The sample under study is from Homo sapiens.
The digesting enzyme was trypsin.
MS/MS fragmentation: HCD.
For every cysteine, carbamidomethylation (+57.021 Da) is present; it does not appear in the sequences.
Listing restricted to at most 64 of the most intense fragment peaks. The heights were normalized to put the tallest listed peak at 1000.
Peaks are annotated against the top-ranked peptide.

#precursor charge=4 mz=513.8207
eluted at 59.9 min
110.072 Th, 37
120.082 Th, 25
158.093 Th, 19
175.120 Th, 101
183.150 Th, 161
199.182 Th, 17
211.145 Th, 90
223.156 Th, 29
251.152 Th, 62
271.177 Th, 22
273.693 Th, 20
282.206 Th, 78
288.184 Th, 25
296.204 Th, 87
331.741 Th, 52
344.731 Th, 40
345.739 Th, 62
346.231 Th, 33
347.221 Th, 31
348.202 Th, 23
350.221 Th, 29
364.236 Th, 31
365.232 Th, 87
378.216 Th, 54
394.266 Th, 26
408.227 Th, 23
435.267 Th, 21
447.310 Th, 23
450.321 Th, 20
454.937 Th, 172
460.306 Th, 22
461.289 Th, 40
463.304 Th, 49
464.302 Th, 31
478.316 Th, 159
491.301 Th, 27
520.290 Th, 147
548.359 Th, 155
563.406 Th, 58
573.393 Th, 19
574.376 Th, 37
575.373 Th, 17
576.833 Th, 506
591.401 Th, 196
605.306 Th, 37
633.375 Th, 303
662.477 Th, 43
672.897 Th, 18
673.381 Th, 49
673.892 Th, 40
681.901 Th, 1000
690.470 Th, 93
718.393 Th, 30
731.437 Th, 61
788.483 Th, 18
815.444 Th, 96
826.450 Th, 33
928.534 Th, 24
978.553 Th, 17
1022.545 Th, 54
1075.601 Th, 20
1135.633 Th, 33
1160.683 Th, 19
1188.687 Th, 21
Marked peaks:
y(1): 175.120
y(4): 548.359
y(6): 826.450
y(8)^2+: 520.290
y(9)^2+: 576.833
y(10)^2+: 633.375
y(11)^2+: 681.901
y(11)^3+: 454.937
y(12)^2+: 731.437
b(3): 365.232
b(4): 478.316
b(5): 591.401
b(5)^2+: 296.204
b(6): 690.470
b(6)^2+: 345.739
b(7)^2+: 394.266
y(1)-NH3: 158.093
y(2)-NH3: 271.177
y(8)-NH3: 1022.545
y(9)-NH3: 1135.633
y(11)-H2O^2+: 672.897
b(2)-NH3: 211.145
b(3)-H2O: 347.221
b(3)-NH3: 348.202
b(4)-H2O: 460.306
b(4)-NH3: 461.289
b(5)-H2O: 573.393
b(5)-NH3: 574.376
a(4): 450.321
a(5): 563.406
a(6): 662.477
internal HI-CO: 223.156
internal HI: 251.152
internal VHI: 350.221
internal HIL: 364.236
internal VHIL: 463.304
H immonium: 110.072
F immonium: 120.082
Plausible peptides:
  KVHILVPLIGRYDIFLR (99%)
Modifications: none; Molecular formula: C99H162N26O21; Precursor mass error: +6.3 ppm; Organism: Homo sapiens; Precursor neutral mass: 2051.254 Da